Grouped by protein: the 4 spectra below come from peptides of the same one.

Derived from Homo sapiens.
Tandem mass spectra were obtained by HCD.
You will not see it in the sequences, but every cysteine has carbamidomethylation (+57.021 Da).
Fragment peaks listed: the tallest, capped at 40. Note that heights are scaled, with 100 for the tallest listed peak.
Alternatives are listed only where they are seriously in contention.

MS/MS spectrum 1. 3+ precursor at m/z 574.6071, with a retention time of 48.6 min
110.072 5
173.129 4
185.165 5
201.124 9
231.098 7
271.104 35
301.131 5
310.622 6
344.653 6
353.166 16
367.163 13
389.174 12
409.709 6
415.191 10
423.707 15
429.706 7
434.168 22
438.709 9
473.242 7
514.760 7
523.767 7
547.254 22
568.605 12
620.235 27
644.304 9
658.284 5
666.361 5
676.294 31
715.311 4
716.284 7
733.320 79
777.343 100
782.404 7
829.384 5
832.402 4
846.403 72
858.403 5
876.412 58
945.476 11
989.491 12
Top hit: M(ox)KDNDLLVTELYHD
Posterior probability: 0.99
Identified fragments:
110.072 5 immonium H
173.129 4 int. VT-CO
185.165 5 unknown
201.124 9 int. VT
231.098 7 int. TE
271.104 35 y2
301.131 5 int. YH
310.622 6 b5^2
344.653 6 unknown
353.166 16 unknown
367.163 13 b6^2
389.174 12 y6^2
409.709 6 unknown
415.191 10 b7-NH3^2
423.707 15 b7^2
429.706 7 y7-H2O^2
434.168 22 y3
438.709 9 y7^2
473.242 7 b8^2
514.760 7 b9-H2O^2
523.767 7 b9^2
547.254 22 y4
568.605 12 precursor-H2O^3
620.235 27 b5
644.304 9 unknown
658.284 5 y5-H2O
666.361 5 unknown
676.294 31 y5
715.311 4 b6-H2O
716.284 7 unknown
733.320 79 b6
777.343 100 y6
782.404 7 b7-CH4SO
829.384 5 b7-NH3
832.402 4 unknown
846.403 72 b7
858.403 5 y7-H2O
876.412 58 y7
945.476 11 b8
989.491 12 y8

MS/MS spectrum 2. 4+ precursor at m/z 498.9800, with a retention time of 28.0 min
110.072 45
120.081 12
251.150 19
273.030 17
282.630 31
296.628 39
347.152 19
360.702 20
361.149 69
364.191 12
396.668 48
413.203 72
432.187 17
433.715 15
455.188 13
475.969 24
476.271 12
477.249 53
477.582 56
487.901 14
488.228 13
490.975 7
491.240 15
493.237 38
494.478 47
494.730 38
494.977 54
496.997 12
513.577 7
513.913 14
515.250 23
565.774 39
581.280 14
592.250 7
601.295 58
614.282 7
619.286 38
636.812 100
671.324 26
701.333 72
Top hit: HDTTHEAATYGSMRPYR
Posterior probability: 0.99
Identified fragments:
110.072 45 immonium H
120.081 12 unknown
251.150 19 unknown
273.030 17 unknown
282.630 31 unknown
296.628 39 b5^2
347.152 19 unknown
360.702 20 unknown
361.149 69 b6^2
364.191 12 unknown
396.668 48 b7^2
413.203 72 unknown
432.187 17 b8^2
433.715 15 y7^2
455.188 13 b4
475.969 24 unknown
476.271 12 unknown
477.249 53 unknown
477.582 56 unknown
487.901 14 unknown
488.228 13 unknown
490.975 7 unknown
491.240 15 unknown
493.237 38 unknown
494.478 47 precursor-H2O^4
494.730 38 precursor-H2O^4 isotope
494.977 54 precursor-H2O^4 2nd isotope
496.997 12 unknown
513.577 7 y13^3
513.913 14 unknown
515.250 23 y8^2
565.774 39 y9^2
581.280 14 unknown
592.250 7 b5
601.295 58 y10^2
614.282 7 unknown
619.286 38 y16^3
636.812 100 y11^2
671.324 26 unknown
701.333 72 y12^2

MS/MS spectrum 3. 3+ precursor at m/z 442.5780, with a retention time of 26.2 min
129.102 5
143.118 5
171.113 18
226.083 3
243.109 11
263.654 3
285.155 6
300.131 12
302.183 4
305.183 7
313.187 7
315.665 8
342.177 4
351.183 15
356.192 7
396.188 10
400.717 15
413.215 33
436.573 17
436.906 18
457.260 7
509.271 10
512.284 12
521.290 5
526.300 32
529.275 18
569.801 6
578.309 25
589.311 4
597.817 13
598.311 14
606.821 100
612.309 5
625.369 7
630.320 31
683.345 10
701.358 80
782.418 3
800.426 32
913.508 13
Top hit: IGNQLVATSHTGK
Posterior probability: 0.99
Identified fragments:
129.102 5 y1-H2O
143.118 5 a2
171.113 18 b2
226.083 3 unknown
243.109 11 int. NQ
263.654 3 unknown
285.155 6 b3
300.131 12 int. GNQ
302.183 4 unknown
305.183 7 y3
313.187 7 unknown
315.665 8 y6^2
342.177 4 y7-H2O^2
351.183 15 y7^2
356.192 7 int. NQL
396.188 10 b4-NH3
400.717 15 y8^2
413.215 33 b4
436.573 17 precursor-H2O^3
436.906 18 precursor-NH3^3
457.260 7 y9^2
509.271 10 b5-NH3
512.284 12 y10-H2O^2
521.290 5 y10^2
526.300 32 b5
529.275 18 y5
569.801 6 y11-NH3^2
578.309 25 y11^2
589.311 4 unknown
597.817 13 y12-H2O^2
598.311 14 y12-NH3^2
606.821 100 y12^2
612.309 5 y6-H2O
625.369 7 b6
630.320 31 y6
683.345 10 y7-H2O
701.358 80 y7
782.418 3 y8-H2O
800.426 32 y8
913.508 13 y9

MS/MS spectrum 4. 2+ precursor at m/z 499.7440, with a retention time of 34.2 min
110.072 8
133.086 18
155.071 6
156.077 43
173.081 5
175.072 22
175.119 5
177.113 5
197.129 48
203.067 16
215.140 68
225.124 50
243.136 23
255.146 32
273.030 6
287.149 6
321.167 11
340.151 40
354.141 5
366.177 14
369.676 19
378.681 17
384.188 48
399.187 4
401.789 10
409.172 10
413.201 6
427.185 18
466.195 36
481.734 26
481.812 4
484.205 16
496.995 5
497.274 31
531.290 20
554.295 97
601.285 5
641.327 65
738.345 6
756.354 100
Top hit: ELDSGLEVH
Posterior probability: 0.99
Identified fragments:
110.072 8 immonium H
133.086 18 unknown
155.071 6 unknown
156.077 43 y1
173.081 5 unknown
175.072 22 int. DS-CO
175.119 5 unknown
177.113 5 unknown
197.129 48 unknown
203.067 16 int. DS
215.140 68 a2
225.124 50 b2-H2O
243.136 23 b2
255.146 32 y2
273.030 6 unknown
287.149 6 unknown
321.167 11 y6^2
340.151 40 b3-H2O
354.141 5 unknown
366.177 14 y3-H2O
369.676 19 y7-H2O^2
378.681 17 y7^2
384.188 48 y3
399.187 4 unknown
401.789 10 unknown
409.172 10 unknown
413.201 6 unknown
427.185 18 b4-H2O
466.195 36 unknown
481.734 26 unknown
481.812 4 unknown
484.205 16 b5-H2O
496.995 5 unknown
497.274 31 y4
531.290 20 unknown
554.295 97 y5
601.285 5 unknown
641.327 65 y6
738.345 6 y7-H2O
756.354 100 y7

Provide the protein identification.
BTB/POZ domain-containing protein KCTD3 (KCTD3, Q9Y597).

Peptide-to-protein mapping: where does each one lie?
IGNQLVATSHTGK (287-299), MKDNDLLVTELYHD (349-362), HDTTHEAATYGSMRPYR (635-651), ELDSGLEVH (721-729).

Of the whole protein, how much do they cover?
Residue count: 53 covered of 815 total (7%).